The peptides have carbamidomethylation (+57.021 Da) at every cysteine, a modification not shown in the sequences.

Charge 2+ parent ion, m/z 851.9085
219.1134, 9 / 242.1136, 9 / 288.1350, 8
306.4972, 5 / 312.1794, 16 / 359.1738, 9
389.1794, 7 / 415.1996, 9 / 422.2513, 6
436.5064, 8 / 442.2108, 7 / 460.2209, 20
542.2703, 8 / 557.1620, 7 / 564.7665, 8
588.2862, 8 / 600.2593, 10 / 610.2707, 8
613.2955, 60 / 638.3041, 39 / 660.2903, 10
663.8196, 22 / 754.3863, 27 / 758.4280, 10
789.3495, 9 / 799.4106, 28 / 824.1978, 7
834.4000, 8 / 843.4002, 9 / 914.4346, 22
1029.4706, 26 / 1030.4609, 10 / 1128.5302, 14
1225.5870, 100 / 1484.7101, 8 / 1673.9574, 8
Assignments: 1225.5870 (y10), 613.2955 (y10²⁺), 799.4106 (y6), 1029.4706 (y8), 663.8196 (y11²⁺), 914.4346 (y7), 460.2209 (b5-H2O), 312.1794 (y2), 1128.5302 (y9), 843.4002 (precursor-NH3²⁺), 219.1134 (b2), 359.1738 (b4-H2O), 1484.7101 (y13), 542.2703 (y4), 564.7665 (y9²⁺)
Match: AFGTTPVDDKETEHR - 99%
PTMs: none
Molecular formula: C72H111N21O27
Theoretical neutral mass: 1701.7958 Da
Intensity explained: 62%
Bond coverage: 9 of 14
Precursor neutral mass: 1701.802 Da
Order taken from the database: A1-F2, G3-T4, K10-E11, T12-E13, H14-R15

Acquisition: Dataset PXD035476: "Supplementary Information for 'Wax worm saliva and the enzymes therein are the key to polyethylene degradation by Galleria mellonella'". The origin of the sample is Galleria mellonella. Saliva diluted in Tris-Cl/NaCl/DTT/glycerol buffer; tryptic peptides separated on Easy-nLC 1000 with PepMap C18 (15 cm), 60 min gradient; Q Exactive HF, data-dependent top-15 HCD, positive mode; Sequest/Proteome Discoverer search. Peptides were produced with trypsin as the protease. Acquisition was done on Q Exactive HF.